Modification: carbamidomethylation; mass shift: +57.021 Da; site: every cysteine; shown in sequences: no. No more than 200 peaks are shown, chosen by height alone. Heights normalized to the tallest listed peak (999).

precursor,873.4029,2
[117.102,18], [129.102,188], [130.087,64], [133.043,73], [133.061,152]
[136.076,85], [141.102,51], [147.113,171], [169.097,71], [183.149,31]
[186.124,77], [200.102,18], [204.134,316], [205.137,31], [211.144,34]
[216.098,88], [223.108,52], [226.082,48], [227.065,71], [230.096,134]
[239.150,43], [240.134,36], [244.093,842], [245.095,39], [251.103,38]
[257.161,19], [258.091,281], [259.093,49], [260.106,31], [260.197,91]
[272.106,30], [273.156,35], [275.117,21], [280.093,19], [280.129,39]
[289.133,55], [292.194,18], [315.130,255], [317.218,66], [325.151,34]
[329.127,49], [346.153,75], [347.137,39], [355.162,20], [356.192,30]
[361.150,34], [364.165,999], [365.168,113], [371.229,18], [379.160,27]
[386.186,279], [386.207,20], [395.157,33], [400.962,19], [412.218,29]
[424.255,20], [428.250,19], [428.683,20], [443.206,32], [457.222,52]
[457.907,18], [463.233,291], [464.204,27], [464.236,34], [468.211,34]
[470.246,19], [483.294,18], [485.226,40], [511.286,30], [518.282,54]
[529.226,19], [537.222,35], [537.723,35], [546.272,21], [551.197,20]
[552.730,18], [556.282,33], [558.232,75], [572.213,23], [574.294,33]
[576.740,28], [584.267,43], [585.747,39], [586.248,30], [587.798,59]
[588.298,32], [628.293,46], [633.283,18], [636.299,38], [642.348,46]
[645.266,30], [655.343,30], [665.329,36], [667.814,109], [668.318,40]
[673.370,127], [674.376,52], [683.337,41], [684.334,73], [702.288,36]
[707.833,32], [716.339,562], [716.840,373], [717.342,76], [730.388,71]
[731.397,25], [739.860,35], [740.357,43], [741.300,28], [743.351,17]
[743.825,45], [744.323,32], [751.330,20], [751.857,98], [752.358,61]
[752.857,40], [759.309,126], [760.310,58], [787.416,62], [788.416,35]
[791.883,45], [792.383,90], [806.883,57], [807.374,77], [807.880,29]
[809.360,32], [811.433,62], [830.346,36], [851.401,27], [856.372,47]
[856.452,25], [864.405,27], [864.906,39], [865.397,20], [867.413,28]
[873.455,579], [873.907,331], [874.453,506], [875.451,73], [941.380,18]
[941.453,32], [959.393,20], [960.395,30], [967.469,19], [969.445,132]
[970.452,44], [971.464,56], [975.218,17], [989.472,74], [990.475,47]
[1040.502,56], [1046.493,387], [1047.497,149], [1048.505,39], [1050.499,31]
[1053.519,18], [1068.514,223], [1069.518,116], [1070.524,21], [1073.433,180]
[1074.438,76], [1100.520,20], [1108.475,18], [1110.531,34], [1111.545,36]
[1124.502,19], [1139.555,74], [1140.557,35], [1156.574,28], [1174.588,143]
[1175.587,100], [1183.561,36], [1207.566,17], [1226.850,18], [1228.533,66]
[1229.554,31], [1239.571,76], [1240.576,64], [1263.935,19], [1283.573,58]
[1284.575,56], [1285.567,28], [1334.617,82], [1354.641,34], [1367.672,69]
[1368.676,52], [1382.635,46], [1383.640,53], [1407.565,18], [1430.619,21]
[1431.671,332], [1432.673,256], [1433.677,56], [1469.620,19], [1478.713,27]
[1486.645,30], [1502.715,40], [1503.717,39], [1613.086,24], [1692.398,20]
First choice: DQAPCKGDSGGPLVCGK
P(correct): 99%
Precursor error: +2.3 ppm
Bond coverage: 14 of 16
Protein's organism: Homo sapiens
Stretches of unproven order: D1-Q2, D8-S9
Peak annotations:
- 129.102: y1-H2O
- 130.087: y1-NH3
- 133.043: imm C(cam)
- 141.102: int AP-CO
- 147.113: y1
- 169.097: int AP
- 183.149: int PL-CO
- 186.124: y2-H2O
- 200.102: int QA
- 204.134: y2
- 205.137: y2 M+1
- 211.144: int PL
- 216.098: a2
- 226.082: b2-H2O
- 227.065: b2-NH3
- 230.096: int PC-CO
- 244.093: b2
- 245.095: b2 M+1
- 258.091: int PC
- 259.093: int PC M+1
- 260.106: int VC
- 289.133: int CK
- 315.130: b3
- 329.127: int APC
- 346.153: y3-H2O
- 347.137: y3-NH3
- 364.165: y3
- 365.168: y3 M+1
- 386.186: int PCK
- 395.157: b4-NH3
- 443.206: int PCKG
- 457.222: int APCK
- 463.233: y4
- 464.236: y4 M+1
- 470.246: int PLVC
- 537.222: b11 2+
- 537.723: b11 2+ M+1
- 558.232: int PCKGD
- 572.213: b5
- 576.740: b12-H2O 2+
- 585.747: b12 2+
- 586.248: b12 2+ M+1
- 587.798: y12 2+
- 588.298: y12 2+ M+1
- 633.283: b13-H2O 2+
- 645.266: int PCKGDS
- 667.814: y13 2+
- 668.318: y13 2+ M+1
- 673.370: y6
- 674.376: y6 M+1
- 707.833: y14-NH3 2+
- 716.339: y14 2+
- 716.840: y14 2+ M+1
- 717.342: y14 2+ M+2
- 730.388: y7
- 731.397: y7 M+1
- 743.351: y15-NH3 2+
- 751.857: y15 2+
- 752.358: y15 2+ M+1
- 752.857: y15 2+ M+2
- 787.416: y8
- 788.416: y8 M+1
- 806.883: y16-H2O 2+
- 807.374: y16-NH3 2+
- 807.880: y16-NH3 2+ M+1
- 941.380: b9-H2O
- 959.393: b9
- 971.464: y10-H2O
- 989.472: y10
- 990.475: y10 M+1
- 1046.493: y11
- 1047.497: y11 M+1
- 1048.505: y11 M+2
- 1073.433: b11
- 1074.438: b11 M+1
- 1156.574: y12-H2O
- 1174.588: y12
- 1175.587: y12 M+1
- 1283.573: b13
- 1284.575: b13 M+1
- 1285.567: b13 M+2
- 1334.617: y13
- 1354.641: a14
- 1382.635: b14
- 1383.640: b14 M+1
- 1431.671: y14
- 1432.673: y14 M+1
- 1433.677: y14 M+2
- 1502.715: y15
- 1503.717: y15 M+1

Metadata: The biological material was derived from Homo sapiens. Conditions of this sample: clinical group: histologically normal; time: adult; material: natural killer cells; extract: SDS-PAGE gel protein fractionation; method: gel fractionation, LTQ Orbitrap Elite; fraction: 18. Digestion was done with trypsin. MS/MS fragmentation: HCD.